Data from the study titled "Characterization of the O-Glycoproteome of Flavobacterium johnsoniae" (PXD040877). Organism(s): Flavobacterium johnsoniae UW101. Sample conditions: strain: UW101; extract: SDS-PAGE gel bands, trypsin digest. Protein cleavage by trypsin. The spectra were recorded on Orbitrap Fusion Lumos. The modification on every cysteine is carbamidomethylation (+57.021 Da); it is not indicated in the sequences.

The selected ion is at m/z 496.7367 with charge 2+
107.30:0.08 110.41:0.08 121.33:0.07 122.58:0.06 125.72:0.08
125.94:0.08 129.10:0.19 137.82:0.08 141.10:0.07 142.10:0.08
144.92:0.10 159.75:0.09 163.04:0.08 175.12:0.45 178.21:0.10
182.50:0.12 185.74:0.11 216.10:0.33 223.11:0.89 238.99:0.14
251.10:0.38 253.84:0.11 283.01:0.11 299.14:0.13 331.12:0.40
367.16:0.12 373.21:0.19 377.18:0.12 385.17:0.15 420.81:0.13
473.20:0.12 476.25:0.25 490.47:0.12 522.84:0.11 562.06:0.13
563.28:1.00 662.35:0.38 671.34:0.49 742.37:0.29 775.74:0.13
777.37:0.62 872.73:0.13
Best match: TNDVSVSDR (confidence 99%)
Modified residues: none
Chemical formula: C38H65N13O18
Calculated mass: 991.4571 Da
Mass error: +1.8 ppm
Source protein: Uncharacterized protein (Fjoh_0601, A5FMD1)
Position in protein: 1812-1820
Protein's organism: Flavobacterium johnsoniae
Precursor neutral mass: 991.459 Da
Matched peaks: 175.12 = y1, 377.18 = y3, 476.25 = y4, 563.28 = y5, 662.35 = y6, 777.37 = y7, 216.10 = b2, 331.12 = b3, 373.21 = internal-VSVS